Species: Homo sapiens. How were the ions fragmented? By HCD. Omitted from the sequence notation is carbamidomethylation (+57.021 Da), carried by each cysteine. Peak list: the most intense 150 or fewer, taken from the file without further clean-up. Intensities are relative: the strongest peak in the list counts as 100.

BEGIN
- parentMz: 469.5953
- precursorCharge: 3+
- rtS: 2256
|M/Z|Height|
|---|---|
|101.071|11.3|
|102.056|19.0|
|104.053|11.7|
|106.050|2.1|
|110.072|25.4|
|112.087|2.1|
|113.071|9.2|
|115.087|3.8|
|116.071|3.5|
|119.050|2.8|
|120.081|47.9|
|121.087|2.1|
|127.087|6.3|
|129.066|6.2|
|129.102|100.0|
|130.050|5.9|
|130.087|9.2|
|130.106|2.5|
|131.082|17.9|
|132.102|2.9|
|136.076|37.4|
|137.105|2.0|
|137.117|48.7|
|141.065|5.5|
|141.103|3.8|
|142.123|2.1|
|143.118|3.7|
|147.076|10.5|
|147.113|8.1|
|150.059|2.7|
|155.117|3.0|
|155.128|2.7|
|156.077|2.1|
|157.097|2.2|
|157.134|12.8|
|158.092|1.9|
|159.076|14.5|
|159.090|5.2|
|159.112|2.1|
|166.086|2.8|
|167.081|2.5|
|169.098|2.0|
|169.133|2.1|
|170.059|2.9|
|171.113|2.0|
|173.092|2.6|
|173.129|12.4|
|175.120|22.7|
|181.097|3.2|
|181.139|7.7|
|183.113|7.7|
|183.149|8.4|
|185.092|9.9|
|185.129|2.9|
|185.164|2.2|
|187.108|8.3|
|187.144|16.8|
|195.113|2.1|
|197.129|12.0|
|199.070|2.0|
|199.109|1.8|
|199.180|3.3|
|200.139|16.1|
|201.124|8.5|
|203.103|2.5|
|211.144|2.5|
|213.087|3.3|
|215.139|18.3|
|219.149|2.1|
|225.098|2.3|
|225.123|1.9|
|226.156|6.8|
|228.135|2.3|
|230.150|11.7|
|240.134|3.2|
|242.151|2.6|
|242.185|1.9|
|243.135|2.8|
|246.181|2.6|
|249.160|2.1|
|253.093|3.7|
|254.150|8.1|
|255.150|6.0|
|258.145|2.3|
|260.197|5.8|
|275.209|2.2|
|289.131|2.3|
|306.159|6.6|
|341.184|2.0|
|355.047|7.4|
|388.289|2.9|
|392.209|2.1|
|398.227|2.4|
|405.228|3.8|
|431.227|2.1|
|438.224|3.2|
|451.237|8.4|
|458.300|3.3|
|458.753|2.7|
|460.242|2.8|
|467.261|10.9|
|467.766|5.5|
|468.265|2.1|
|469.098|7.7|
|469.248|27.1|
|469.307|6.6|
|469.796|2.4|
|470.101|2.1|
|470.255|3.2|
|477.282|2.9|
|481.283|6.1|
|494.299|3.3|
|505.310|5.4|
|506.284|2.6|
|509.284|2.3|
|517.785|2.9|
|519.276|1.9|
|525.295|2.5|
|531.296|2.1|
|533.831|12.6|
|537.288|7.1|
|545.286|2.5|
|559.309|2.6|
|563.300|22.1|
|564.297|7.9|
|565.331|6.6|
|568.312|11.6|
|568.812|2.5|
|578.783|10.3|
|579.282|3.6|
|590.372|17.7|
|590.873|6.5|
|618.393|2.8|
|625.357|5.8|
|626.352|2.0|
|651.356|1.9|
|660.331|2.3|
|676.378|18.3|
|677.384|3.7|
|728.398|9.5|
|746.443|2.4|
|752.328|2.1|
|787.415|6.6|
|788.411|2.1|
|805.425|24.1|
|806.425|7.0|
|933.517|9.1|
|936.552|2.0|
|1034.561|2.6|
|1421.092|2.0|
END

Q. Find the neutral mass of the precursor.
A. 1405.764 Da = 3 × (m/z − 1.00728).

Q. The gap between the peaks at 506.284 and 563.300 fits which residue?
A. The gap equals 57.016 and corresponds to glycine (G), which has a residue mass of 57.021.

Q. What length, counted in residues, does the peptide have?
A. Residue count: 13.

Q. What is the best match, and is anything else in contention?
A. GTITTKELGTVMR
ID confidence: very high

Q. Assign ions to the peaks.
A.
102.06,immonium E
104.05,immonium M
112.09,immonium R-NH3
131.08,a2
141.07,b2-H2O
158.09,y1-NH3
159.08,b2
175.12,y1
240.13,internal-GTV-H2O
254.15,b3-H2O
258.15,internal-GTV
289.13,y2-NH3
306.16,y2
405.23,y3
458.75,y8-NH3^2+
460.24,internal-TTKE
467.26,y8^2+
467.77,y8^2+ iso1
468.27,y8^2+ iso2
506.28,y4
517.79,y9^2+
545.29,y5-H2O
559.31,y10-H2O^2+
563.30,y5
568.31,y10^2+
568.81,y10^2+ iso1
676.38,y6
677.38,y6 iso1
787.42,y7-H2O
805.43,y7
806.43,y7 iso1
933.52,y8
1034.56,y9

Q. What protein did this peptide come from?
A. Calmodulin-1 (CALM1, P0DP23), residues 26 to 38; number of other genes with the same peptide: 2.

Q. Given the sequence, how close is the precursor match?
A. The computed m/z is 469.5939; the error is therefore +3.0 ppm.

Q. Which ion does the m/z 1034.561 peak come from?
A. The ion at m/z 1034.561 is y9, corresponding to the last 9 residues (TKELGTVMR), charge 1+.

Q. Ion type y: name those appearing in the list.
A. y1, y2, y3, y4, y5, y6, y7, y8, y9 and y10.